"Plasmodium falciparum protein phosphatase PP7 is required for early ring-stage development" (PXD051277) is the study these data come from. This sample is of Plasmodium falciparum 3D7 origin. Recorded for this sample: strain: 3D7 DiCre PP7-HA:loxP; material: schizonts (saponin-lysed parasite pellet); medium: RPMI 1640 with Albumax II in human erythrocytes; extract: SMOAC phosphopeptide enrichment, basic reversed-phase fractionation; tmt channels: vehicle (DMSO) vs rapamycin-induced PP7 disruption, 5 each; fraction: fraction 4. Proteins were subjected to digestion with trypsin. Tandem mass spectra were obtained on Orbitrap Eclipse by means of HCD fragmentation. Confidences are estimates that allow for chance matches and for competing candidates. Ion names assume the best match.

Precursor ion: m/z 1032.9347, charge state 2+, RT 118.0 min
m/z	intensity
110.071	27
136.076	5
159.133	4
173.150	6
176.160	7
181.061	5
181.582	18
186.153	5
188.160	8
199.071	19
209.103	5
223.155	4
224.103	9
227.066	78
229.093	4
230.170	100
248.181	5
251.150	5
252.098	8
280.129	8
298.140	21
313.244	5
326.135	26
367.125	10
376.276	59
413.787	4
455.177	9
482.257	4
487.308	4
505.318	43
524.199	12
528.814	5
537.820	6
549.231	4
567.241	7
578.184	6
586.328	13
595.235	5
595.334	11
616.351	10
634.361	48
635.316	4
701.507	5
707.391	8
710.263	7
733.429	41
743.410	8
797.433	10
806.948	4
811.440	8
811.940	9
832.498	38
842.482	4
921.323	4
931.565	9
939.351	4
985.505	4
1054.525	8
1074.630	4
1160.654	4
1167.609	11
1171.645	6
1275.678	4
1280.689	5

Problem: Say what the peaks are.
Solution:
227.066  b2-H3PO4
229.093  internal NN
230.170  intact tag
326.135  b3-H3PO4
376.276  y1
455.177  b4-H3PO4
487.308  y2-H2O
505.318  y2
616.351  y3-H2O
634.361  y3
733.429  y4
832.498  y5
931.565  y6

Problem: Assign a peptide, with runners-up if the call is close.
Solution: (+42.01)-S(+79.97)DVES(+79.97)ADNNVVVEEK(+229.16)
Estimated probability: 0.99

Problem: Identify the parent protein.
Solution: Small ribosomal subunit protein eS12 (RPS12, O97249), residues 2 to 16.